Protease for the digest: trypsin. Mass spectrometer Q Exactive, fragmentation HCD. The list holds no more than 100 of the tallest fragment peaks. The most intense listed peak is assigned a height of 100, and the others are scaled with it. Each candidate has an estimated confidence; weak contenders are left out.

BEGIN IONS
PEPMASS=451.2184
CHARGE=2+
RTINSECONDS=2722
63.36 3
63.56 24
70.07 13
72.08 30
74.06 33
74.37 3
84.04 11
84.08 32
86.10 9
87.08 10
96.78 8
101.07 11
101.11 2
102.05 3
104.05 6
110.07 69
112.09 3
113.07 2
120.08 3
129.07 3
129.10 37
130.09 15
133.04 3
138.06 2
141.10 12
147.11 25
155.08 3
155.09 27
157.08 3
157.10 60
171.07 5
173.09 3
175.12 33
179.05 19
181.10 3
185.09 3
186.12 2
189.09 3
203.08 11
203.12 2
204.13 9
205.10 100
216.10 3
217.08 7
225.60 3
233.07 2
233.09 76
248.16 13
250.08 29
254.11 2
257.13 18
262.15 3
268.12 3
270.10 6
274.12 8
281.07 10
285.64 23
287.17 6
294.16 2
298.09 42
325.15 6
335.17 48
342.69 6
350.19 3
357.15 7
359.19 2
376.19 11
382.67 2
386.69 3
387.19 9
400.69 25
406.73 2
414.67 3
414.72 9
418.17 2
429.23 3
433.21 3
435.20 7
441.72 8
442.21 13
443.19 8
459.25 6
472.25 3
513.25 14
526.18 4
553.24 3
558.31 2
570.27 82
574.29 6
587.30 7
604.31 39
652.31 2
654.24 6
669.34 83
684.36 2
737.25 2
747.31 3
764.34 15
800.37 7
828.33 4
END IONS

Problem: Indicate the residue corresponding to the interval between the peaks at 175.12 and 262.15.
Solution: A gap of 87.03 fits serine (S), residue mass 87.03.

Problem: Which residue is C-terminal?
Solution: Residue: arginine (R).

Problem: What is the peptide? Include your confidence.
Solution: TMVGHNSR
Assignment confidence: very strong, 99%

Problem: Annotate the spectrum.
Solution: immonium V (72.08), a1 (74.06), immonium M (104.05), immonium H (110.07), immonium R-NH3 (112.09), internal-VG-CO (129.10), internal-VG (157.10), y1 (175.12), a2 (205.10), b2 (233.09), y4 2+ (257.13), y2 (262.15), y5 2+ (285.64), internal-VGH (294.16), y6 2+ (335.17), y3 (376.19), y7 2+ (400.69), precursor-H2O 2+ (442.21), y4 (513.25), y5 (570.27), y6-NH3 (652.31), y6 (669.34)

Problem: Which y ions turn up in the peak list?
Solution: y1, y2, y3, y4, y5, y6 and y7.

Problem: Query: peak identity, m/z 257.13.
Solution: What appears at m/z 257.13 is y4 2+, namely the last 4 residues (HNSR), charge 2+.